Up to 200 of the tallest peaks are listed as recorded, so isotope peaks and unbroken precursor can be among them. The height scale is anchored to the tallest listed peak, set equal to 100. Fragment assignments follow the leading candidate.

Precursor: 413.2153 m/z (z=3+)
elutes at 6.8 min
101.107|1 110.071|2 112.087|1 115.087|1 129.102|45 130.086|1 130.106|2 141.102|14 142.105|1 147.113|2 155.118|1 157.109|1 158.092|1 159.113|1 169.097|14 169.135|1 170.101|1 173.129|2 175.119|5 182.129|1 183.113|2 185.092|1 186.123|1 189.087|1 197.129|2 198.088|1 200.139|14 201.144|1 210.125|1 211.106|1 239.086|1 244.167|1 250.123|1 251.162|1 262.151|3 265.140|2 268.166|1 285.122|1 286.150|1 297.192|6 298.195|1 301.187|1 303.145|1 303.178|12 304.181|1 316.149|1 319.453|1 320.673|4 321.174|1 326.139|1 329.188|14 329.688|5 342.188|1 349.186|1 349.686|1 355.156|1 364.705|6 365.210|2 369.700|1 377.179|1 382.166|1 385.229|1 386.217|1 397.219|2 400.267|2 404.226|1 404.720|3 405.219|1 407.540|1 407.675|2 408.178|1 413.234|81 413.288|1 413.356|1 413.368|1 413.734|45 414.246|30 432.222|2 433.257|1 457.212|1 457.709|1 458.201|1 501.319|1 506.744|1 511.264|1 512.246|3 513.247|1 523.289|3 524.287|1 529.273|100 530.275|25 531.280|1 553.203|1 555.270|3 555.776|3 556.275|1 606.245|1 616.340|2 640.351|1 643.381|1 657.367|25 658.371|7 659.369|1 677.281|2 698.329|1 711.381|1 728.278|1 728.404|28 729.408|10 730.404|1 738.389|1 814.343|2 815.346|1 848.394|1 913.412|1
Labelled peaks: a1 at 101.107 | immonium H at 110.071 | immonium R-NH3 at 112.087 | y1-H2O at 157.109 | y1-NH3 at 158.092 | y1 at 175.119 | y2 at 262.151 | y3 at 377.179 | prec-NH3+++ at 407.540 | y7++ at 407.675 | y7++ M+1 at 408.178 | y8++ at 457.212 | y9++ at 506.744 | y10++ at 555.270 | y10++ M+1 at 555.776 | y10++ M+2 at 556.275 | y5 at 606.245 | y6 at 677.281 | y7 at 814.343 | y7 M+1 at 815.346 | y8 at 913.412
Candidate peptides: {"KPVVHANDDSR": "very likely"}
Calculated monoisotopic mass: 1236.6211 Da; Intensity explained: 6%; Bond coverage: 9 of 10; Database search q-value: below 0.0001; Source protein: Anthranilate phosphoribosyltransferase (trpD, B2ULG6); Location: 25-35; Protein's organism: Akkermansia muciniphila

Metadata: The sample was obtained from Akkermansia muciniphila ATCC BAA-835. Proteolysis: trypsin. Spectra were recorded on Orbitrap Exploris 480 using HCD fragmentation.